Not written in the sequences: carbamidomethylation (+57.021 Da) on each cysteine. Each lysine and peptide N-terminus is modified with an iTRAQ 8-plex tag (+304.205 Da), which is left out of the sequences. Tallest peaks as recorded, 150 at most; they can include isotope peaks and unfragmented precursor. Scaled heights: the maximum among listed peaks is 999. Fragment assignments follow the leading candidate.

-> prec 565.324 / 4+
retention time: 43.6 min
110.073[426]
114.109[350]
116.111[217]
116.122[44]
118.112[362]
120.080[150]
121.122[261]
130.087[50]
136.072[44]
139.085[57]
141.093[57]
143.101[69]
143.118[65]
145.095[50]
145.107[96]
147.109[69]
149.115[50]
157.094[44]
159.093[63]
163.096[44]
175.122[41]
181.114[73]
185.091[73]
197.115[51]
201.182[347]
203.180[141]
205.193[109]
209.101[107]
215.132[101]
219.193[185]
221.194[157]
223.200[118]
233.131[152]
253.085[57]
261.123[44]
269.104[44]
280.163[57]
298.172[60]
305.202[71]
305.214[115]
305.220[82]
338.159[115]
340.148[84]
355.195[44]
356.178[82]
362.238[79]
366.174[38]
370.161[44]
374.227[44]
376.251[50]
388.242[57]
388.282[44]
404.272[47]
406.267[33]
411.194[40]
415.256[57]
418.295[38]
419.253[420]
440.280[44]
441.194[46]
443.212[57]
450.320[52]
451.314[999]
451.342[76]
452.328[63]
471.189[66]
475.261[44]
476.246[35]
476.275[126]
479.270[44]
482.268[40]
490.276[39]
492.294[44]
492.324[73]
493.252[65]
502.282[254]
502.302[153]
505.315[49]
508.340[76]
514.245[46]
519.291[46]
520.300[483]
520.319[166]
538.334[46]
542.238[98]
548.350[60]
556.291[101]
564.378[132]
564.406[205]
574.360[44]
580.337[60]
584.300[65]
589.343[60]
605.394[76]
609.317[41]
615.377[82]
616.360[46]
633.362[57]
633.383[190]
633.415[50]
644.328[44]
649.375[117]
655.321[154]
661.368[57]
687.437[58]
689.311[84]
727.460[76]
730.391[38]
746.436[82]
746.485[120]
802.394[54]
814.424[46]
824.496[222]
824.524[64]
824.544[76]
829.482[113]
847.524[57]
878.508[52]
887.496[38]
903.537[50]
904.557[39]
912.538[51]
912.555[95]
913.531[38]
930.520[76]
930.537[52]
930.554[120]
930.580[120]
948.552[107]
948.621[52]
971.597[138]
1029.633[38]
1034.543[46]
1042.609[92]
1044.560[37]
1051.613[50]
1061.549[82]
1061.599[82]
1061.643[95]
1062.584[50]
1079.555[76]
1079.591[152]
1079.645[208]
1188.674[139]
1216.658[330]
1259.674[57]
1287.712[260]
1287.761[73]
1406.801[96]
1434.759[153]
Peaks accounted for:
451.31	y1
727.46	y3
824.52	y4
971.60	y5
1042.61	y6
580.34	y12+++
419.25	b1
520.30	b2
633.38	b3
746.49	b4
847.52	b5
948.55	b6
1079.59	b7
1216.66	b8
1287.71	b9
1434.76	b10
502.30	b2-H2O
615.38	b3-H2O
616.36	b3-NH3
930.55	b6-H2O
1061.60	b7-H2O
1062.58	b7-NH3
605.39	a3
110.07	imm(H)
114.11	reporter ion
116.11	reporter ion
116.12	reporter ion
118.11	reporter ion
121.12	reporter ion
First choice: NTILTTMHAFPYIK - confident, 99%
Modified residues: only the fixed ones
Formula: C91[13C]14H168N24[15N]2O26S
Calculated mass: 2257.2754 Da
Cleavages seen: 12 of 13
Protein's organism: Felis catus

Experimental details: Organism: Felis catus. The proteins were cleaved with trypsin. Which instrument? TripleTOF 5600.